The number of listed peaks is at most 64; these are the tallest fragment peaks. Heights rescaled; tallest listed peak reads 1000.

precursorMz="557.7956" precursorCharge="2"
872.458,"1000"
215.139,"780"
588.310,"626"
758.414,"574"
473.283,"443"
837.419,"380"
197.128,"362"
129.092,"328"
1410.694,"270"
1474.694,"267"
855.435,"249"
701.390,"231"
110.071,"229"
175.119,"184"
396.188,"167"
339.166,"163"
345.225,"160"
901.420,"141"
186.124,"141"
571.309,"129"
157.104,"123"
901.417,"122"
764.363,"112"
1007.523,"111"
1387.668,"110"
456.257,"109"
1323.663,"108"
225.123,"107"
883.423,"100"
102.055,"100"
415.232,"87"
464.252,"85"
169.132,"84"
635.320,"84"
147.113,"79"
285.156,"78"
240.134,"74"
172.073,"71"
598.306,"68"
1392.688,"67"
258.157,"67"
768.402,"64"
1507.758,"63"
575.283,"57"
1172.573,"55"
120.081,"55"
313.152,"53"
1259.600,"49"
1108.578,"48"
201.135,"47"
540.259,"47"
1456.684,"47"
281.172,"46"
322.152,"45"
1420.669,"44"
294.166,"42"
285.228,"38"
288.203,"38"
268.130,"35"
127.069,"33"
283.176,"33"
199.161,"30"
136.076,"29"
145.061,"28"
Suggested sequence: EINGLDQGLR
Match probability: 0.99
PTMs: none | Elemental formula: C46H79N15O17 | Calculated monoisotopic mass: 1113.5778 Da | Measured neutral mass: 1113.577 Da | Order taken from the database: E1-I2
Peak labels: 872.458: y8, 215.139: a2, 588.310: y5, 758.414: y7, 473.283: y4, 855.435: y8-NH3, 701.390: y6, 175.119: y1, 396.188: b4-H2O, 339.166: b3-H2O, 345.225: y3, 456.257: y4-NH3, 225.123: b2-H2O, 102.055: a1, 285.156: internal ING, 172.073: internal NG, 288.203: y2

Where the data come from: Digestion: trypsin.